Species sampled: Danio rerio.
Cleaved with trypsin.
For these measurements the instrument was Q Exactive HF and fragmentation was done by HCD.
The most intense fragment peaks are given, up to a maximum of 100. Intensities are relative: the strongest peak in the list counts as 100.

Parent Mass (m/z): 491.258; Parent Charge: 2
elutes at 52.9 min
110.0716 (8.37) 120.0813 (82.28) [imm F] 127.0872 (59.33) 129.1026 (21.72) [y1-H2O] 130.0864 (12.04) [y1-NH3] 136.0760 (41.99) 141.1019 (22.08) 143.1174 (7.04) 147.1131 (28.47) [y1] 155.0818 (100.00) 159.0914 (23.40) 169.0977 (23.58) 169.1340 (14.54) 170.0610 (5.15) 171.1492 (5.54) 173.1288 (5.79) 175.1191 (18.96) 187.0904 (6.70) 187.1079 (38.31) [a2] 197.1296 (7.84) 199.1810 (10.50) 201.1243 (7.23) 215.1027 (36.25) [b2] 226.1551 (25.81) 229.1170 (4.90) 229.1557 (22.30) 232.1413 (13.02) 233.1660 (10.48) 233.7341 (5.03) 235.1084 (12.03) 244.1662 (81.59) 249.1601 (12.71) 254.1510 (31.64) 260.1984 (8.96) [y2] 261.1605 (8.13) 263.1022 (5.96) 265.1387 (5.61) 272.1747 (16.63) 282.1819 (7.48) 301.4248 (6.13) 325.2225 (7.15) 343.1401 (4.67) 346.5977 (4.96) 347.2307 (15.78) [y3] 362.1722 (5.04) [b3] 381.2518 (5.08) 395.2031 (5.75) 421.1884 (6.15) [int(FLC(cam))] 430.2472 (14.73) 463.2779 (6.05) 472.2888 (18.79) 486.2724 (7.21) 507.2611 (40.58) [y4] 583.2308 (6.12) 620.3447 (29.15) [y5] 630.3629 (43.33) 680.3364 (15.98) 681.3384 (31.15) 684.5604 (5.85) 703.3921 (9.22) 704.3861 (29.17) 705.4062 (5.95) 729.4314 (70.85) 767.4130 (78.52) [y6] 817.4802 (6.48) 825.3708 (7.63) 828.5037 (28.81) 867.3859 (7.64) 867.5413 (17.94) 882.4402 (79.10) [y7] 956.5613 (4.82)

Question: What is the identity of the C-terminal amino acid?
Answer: The residue is lysine (K).

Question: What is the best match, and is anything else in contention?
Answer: VDFLC(cam)SIK (0.99)
Likely co-fragmented peptide: GPVVSLWPK (2+, m/z 491.79): b2 155.0818, y2 244.1662, b3 254.1510, y3 430.2472, y5 630.3629, y6 729.4314, y7 828.5037